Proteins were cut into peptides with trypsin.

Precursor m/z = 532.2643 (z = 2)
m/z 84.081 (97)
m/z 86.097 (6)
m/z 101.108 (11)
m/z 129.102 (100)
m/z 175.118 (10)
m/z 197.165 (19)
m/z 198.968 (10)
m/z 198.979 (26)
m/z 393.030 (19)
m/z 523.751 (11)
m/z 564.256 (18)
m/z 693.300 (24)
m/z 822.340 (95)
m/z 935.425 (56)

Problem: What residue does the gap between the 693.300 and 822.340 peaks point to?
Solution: The spacing of 129.040 matches glutamate (E), whose residue mass is 129.043.

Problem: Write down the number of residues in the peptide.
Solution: It contains 9 residues.

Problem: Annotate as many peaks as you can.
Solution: 84.081 immonium K-NH3, 86.097 immonium L/I, 101.108 a1, 175.118 y1, 523.751 p-NH3²⁺, 564.256 y5, 693.300 y6, 822.340 y7, 935.425 y8

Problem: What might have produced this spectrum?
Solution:
#1 KIEENGSMR, probability 99%

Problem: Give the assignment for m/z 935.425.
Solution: At m/z 935.425 the ion is y8, which denotes the last 8 residues (IEENGSMR), charge 1+.

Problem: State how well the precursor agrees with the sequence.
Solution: By calculation the m/z is 532.2637, which means an error of +1.2 ppm.

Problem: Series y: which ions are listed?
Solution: y1, y5, y6, y7 and y8.

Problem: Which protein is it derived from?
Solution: Major urinary protein (P02761), residues 50 to 58 (other genes whose proteins hold it: 17).